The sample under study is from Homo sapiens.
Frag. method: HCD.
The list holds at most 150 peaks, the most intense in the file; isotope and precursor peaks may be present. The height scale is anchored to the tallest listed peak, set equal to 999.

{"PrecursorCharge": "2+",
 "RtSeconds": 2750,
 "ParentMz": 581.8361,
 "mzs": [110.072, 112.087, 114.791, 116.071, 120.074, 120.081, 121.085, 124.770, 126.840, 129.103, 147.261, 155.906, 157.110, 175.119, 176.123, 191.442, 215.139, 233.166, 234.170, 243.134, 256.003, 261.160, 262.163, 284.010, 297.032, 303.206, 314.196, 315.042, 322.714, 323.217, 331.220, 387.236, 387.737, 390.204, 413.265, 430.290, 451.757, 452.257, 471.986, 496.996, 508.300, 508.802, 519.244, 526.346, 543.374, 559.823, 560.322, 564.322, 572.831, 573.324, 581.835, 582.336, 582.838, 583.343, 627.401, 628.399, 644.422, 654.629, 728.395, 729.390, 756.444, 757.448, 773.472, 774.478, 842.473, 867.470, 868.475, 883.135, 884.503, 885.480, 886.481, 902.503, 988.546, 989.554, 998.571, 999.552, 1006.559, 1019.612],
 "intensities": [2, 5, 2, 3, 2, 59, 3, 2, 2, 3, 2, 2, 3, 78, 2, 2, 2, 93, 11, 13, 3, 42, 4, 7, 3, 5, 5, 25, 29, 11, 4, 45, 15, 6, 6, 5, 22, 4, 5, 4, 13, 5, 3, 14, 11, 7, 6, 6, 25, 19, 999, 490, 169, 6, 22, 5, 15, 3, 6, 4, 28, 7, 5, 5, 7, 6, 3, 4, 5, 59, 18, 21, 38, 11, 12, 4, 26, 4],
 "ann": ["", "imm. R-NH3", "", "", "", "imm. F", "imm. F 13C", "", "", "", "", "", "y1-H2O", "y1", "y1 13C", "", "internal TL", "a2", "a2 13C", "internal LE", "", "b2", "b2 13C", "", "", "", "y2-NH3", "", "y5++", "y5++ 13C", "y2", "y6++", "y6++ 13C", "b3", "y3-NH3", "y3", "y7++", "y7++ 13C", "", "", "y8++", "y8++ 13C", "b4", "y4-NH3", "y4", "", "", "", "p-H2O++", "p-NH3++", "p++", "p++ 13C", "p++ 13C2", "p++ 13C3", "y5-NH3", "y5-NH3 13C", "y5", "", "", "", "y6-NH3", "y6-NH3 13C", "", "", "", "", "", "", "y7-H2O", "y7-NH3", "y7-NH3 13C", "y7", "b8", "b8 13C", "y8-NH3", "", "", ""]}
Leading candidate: FLEETLVRR, 0.99
Modified residues: none
Monoisotopic mass: 1161.6506 Da
Error: +6.0 ppm
Source protein: Opioid growth factor receptor (OGFR, Q9NZT2)
Position in protein: 236-244
Species: Homo sapiens
Measured neutral mass: 1161.658 Da
Order not fixed by the main ion series: none